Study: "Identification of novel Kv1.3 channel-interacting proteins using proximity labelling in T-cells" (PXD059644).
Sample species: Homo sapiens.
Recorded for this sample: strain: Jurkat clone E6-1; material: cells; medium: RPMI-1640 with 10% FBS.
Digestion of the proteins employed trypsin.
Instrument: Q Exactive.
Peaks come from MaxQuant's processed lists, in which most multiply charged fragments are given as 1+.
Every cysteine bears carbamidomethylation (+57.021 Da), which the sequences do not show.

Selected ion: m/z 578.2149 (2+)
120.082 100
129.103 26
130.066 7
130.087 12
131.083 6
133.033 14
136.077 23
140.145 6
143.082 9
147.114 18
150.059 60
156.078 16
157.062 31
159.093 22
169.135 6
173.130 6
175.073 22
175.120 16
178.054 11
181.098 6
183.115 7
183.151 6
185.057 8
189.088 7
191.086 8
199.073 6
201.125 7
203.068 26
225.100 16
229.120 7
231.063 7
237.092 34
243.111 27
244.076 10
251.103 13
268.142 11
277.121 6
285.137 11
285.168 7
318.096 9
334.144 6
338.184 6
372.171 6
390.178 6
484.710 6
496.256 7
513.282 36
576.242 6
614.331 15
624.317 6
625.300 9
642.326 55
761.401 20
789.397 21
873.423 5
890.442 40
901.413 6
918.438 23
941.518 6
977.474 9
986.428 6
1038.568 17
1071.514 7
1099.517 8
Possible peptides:
  SDDDFADFHS	moderate
Measured neutral mass: 1154.415 Da
Ions assigned: 120.082 -> imm F, 175.073 -> a2, 185.057 -> b2-18, 203.068 -> b2, 225.100 -> y2-18, 243.111 -> y2, 318.096 -> b3, 334.144 -> internal-DFA, 372.171 -> y3-18, 390.178 -> y3, 576.242 -> y5